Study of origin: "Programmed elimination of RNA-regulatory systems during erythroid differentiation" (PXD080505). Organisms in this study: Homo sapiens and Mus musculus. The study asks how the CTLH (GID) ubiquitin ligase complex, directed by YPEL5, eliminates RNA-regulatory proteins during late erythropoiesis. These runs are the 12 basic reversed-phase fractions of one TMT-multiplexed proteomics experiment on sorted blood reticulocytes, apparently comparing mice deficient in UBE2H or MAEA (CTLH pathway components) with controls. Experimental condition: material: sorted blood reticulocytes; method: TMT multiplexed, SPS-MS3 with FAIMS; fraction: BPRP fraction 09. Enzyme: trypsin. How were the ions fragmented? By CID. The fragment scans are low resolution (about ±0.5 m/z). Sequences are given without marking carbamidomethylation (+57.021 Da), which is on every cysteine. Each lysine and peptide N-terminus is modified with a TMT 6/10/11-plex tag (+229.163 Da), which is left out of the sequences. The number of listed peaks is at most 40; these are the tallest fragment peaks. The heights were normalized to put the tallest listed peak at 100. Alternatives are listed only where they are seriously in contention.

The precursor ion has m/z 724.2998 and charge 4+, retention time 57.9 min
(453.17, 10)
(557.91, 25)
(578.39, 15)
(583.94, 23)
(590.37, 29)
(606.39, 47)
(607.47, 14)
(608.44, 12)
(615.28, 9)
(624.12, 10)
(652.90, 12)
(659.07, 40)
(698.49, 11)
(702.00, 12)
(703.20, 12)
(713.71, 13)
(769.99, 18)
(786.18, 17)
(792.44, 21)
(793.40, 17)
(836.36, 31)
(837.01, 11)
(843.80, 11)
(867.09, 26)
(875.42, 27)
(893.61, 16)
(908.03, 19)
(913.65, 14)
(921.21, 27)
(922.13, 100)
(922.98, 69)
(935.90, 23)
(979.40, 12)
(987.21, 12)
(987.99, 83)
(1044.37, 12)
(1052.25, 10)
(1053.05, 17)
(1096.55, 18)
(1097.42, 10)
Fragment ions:
mz,ion
453.17,y3 +YDR
590.37,y4 +H
893.61,y15 2+
922.13,y16 2+ +G
659.07,y17 3+ +M
1052.25,y18 2+ +E
702.00,y18 3+
606.39,b3 +DNF
792.44,b4 +W
1096.55,b17 2+
578.39,a3
607.47,b3 iso1
Sequences that fit: {"DNFWEMGDTGPCGPCSEIHYDR, carrying a sodium ion in place of a proton (+21.982 Da) at an undetermined site": "tentative"}
Neutral mass: 2893.170 Da